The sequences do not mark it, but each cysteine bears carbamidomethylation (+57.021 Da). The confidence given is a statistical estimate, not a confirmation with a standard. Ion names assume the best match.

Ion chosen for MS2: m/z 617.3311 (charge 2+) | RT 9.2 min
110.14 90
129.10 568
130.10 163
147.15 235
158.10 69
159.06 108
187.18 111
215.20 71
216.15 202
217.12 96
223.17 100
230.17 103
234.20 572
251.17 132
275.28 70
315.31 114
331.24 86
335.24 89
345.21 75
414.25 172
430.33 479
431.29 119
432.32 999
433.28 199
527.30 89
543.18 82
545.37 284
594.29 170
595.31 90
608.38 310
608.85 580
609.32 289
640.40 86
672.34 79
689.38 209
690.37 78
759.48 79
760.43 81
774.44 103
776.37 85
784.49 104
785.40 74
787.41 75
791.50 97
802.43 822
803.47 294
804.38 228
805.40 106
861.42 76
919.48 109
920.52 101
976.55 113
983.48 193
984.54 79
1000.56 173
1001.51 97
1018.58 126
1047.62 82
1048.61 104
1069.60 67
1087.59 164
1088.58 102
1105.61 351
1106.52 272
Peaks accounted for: 129.10 (y1-H2O), 147.15 (y1), 158.10 (a2), 216.15 (y2-H2O), 234.20 (y2), 315.31 (b3), 335.24 (y3), 345.21 (b6++), 414.25 (y4-H2O), 432.32 (y4), 433.28 (y4 13C), 545.37 (y5), 608.38 (precursor-H2O++), 640.40 (y6-H2O), 672.34 (b6-NH3), 689.38 (b6), 690.37 (b6 13C), 759.48 (y7), 774.44 (a7), 784.49 (b7-H2O), 802.43 (b7), 803.47 (b7 13C), 919.48 (y8), 983.48 (b9-NH3), 984.54 (b9-NH3 13C), 1000.56 (b9), 1001.51 (b9 13C), 1048.61 (y9), 1069.60 (b10-H2O), 1087.59 (b10), 1105.61 (y10), 1106.52 (y10 13C)
Peptide call: KGECTILPTSK - 0.99
PTMs: only the fixed ones | Theoretical neutral mass: 1232.6435 Da | Mass error: +3.4 ppm | Matched intensity: 63% | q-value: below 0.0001 | Species: Nitrosopumilus maritimus

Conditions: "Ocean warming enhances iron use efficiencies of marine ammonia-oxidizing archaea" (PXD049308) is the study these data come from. Source species: Nitrosopumilus maritimus SCM1. Sample conditions: strain: SCM1; material: whole cells; medium: trace metal clean medium with 1 mM ammonia. Enzymatic digestion was performed using trypsin. The data come from Orbitrap Fusion. Low-resolution MS/MS; allow 0.5 m/z on fragment masses.